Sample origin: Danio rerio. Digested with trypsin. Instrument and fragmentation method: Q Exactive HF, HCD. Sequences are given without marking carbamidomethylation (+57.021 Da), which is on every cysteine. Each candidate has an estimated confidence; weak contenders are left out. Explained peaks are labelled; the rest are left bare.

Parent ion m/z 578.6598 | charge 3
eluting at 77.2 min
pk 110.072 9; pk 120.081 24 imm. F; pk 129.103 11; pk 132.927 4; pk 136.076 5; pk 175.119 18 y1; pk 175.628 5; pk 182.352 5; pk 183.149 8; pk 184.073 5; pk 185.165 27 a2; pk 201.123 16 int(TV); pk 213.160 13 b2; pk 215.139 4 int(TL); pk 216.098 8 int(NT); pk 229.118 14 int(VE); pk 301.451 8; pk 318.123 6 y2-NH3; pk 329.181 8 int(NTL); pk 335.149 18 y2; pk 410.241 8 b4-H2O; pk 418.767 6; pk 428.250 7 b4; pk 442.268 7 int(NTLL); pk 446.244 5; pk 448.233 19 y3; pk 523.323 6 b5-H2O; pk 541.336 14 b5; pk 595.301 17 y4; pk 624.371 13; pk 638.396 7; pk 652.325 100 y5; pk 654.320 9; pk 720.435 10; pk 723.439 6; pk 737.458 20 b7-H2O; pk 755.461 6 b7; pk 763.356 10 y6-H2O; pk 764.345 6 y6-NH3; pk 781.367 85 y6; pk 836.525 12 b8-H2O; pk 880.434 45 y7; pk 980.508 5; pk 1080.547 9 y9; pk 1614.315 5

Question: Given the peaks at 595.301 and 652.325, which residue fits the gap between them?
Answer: gap=57.024; residue=glycine (G); residue mass=57.021

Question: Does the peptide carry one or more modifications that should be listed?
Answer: No reportable modification.

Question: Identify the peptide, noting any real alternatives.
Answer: LVNTLLTVVEGFLCR (99%)

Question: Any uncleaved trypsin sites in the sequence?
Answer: Missed sites: 0.

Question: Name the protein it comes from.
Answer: UDP-glucuronosyltransferase (ugt1a1, F1QAF6), residues 208 to 222.

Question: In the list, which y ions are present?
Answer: y1, y2, y3, y4, y5, y6, y7 and y9.